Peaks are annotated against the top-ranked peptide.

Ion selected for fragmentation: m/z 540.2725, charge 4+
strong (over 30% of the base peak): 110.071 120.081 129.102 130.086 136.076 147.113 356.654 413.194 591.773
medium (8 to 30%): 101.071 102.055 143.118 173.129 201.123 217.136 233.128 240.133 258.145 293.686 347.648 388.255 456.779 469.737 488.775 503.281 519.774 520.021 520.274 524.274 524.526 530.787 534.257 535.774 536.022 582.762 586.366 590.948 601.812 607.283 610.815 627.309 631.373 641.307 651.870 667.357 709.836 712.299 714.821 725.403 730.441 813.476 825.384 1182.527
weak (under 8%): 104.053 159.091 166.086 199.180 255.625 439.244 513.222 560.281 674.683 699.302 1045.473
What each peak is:
147.113,y1
388.255,y3
503.281,y4
631.373,y5
730.441,y6
439.244,y7++
488.775,y8++
610.815,y10++
667.357,y11++
255.625,b4++
712.299,b6
356.654,b6++
825.384,b7
413.194,b7++
469.737,b8++
534.257,b9++
1182.527,b10
591.773,b10++
641.307,b11++
714.821,b12++
590.948,b15+++
129.102,y1-H2O
130.086,y1-NH3
258.145,y2-NH3
456.779,y8-CH4SO++
601.812,y10-H2O++
347.648,b6-H2O++
582.762,b10-H2O++
524.274,prec-CH4SO++++
535.774,prec-H2O++++
536.022,prec-NH3++++
101.071,imm. Q
102.055,imm. E
104.053,imm. M
110.071,imm. H
524.526,prec-CH4SO++++ M+1
Suggested sequence: HTRDSDIIEDVM[+15.9949]VKDLQK [99%]
Elemental formula: C90H152N26O33S
Error: -5.9 ppm
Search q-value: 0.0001
Protein match: Endonuclease domain-containing 1 protein (ENDOD1, O94919)
Location: 239-256
Organism: Homo sapiens
Precursor neutral mass: 2157.061 Da

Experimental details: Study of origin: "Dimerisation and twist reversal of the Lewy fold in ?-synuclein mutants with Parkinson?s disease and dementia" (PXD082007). Biological source: Homo sapiens. Sample conditions: material: brain; extract: sarkosyl-insoluble fraction; method: label-free LC-MS/MS, Q Exactive Plus. Proteins were proteolysed with trypsin. Acquired with HCD fragmentation.